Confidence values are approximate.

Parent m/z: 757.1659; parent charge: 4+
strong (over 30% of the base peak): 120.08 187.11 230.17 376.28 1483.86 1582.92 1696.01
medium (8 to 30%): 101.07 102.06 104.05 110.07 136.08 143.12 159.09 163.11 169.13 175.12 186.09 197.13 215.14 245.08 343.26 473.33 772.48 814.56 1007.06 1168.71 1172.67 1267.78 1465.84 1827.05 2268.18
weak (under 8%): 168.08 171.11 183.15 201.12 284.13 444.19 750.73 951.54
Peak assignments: 187.11 y2 +PA, 814.56 b4, 1168.71 b7 +PEQ, 1267.78 b8 +V, 1483.86 b10 +SE, 1582.92 b11 +V, 1696.01 b12 +I, 1827.05 b13 +M, 284.13 y3-NH3, 1465.84 b10-H2O, 186.09 int GQ, 197.13 int LT-H2O, 215.14 int LT, 101.07 imm Q, 102.06 imm E, 104.05 imm M, 230.17 whole tag
Best candidate: [+229.1629]-AGVK[+229.1629]PEQVSEVIMGQVLTAGSGQNPA - 90%
Modified residues: a TMT 6/10/11-plex tag on the N-terminus and a TMT 6/10/11-plex tag on K4 | Calculated monoisotopic mass: 3024.6320 Da | Error: +0.8 ppm | Bonds covered: 8 of 25 | Protein: Acetyl-CoA acetyltransferase (phaA, P14611) | Measured neutral mass: 3024.634 Da

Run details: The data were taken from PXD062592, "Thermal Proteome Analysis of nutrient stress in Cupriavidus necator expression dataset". Organism: Cupriavidus necator H16. Sample conditions: strain: H16; material: cells. For digestion, trypsin was used. MS instrument: Q Exactive. Processing: isotope clusters collapsed and converted to charge 1; other peaks left as measured.